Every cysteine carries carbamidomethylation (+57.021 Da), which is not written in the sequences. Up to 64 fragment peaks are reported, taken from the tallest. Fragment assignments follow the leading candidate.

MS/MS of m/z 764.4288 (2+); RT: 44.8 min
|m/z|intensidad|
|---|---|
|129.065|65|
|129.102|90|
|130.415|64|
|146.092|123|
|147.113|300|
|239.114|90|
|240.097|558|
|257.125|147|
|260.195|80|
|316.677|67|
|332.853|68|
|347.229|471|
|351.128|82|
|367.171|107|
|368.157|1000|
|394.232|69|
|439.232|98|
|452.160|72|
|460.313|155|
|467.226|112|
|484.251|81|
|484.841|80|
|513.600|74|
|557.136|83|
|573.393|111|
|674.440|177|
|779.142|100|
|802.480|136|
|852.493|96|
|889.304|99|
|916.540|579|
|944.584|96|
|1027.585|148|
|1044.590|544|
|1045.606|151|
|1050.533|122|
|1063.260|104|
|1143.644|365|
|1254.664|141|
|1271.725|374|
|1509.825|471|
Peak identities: 147.113 [y1+ +K], 260.195 [y2+ +L], 347.229 [y3+ +S], 460.313 [y4+ +L], 573.393 [y5+ +L], 674.440 [y6+ +T], 916.540 [y8+ +NQ], 1044.590 [y9+ +Q], 1143.644 [y10+ +V], 1271.725 [y11+ +Q], 257.125 [b2+ +QQ], 484.251 [b4+ +QV], 129.102 [y1-H2O+], 1027.585 [y9-NH3+], 239.114 [b2-H2O+], 240.097 [b2-NH3+], 367.171 [b3-H2O+], 368.157 [b3-NH3+], 467.226 [b4-NH3+], 1050.533 [b9-H2O+]
Suggested sequence: QQQVQNQTLLSLK (firm, 99%)
Molecular formula: C65H114N20O22
Mass error: +0.9 ppm
Explained intensity: 71%
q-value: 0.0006
Source protein: SH2 domain-containing protein (GSPATT00016879001, A0DHH5)
Residues: 173-185
Stretches of unproven order: N6-Q7

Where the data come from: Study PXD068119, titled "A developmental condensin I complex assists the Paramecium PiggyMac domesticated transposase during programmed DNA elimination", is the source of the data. The biological material was derived from Paramecium tetraurelia. Digestion: trypsin. The experiment used timsTOF Pro 2 as its mass spectrometer.